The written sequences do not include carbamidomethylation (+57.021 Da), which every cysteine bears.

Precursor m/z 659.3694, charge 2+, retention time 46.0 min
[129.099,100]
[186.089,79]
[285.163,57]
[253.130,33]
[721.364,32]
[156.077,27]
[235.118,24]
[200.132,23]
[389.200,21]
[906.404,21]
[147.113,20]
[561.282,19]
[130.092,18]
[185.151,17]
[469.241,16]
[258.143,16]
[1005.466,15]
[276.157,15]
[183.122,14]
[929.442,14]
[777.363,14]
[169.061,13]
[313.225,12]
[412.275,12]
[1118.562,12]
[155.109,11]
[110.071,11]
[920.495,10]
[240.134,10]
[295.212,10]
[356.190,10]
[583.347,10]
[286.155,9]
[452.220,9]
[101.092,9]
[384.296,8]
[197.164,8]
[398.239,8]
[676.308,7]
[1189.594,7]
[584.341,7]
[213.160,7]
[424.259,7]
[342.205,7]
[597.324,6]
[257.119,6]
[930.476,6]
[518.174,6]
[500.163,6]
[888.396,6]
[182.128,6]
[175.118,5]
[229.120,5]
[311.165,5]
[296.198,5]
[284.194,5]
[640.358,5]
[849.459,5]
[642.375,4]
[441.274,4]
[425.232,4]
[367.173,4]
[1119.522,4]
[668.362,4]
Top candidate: GQVIAKPGSINPH
ID confidence: high
Mods: none; Elemental formula: C58H96N18O17; Monoisotopic mass: 1316.7201 Da; Mass error: +3.2 ppm; Explained intensity: 34%; Bond coverage: 7 of 12; Taxon: Streptococcus pneumoniae; Measured neutral mass: 1316.724 Da; Termini: one end was not made by the enzyme
Ion assignments: 110.071 (imm. H), 156.077 (y1), 169.061 (b2-NH3), 186.089 (b2), 235.118 (y2-H2O), 240.134 (internal GSI-H2O), 253.130 (y2), 258.143 (internal GSI), 284.194 (internal VIA), 313.225 (internal IAK), 367.173 (y3), 398.239 (b4), 425.232 (y8 2+), 469.241 (internal PGSIN), 721.364 (y7), 849.459 (y8), 920.495 (y9)

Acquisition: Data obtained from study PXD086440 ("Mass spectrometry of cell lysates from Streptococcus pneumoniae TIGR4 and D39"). Species listed for the study: Streptococcus pneumoniae TIGR4 and Streptococcus pneumoniae D39. Digested with trypsin. Spectrometer: Q Exactive HF.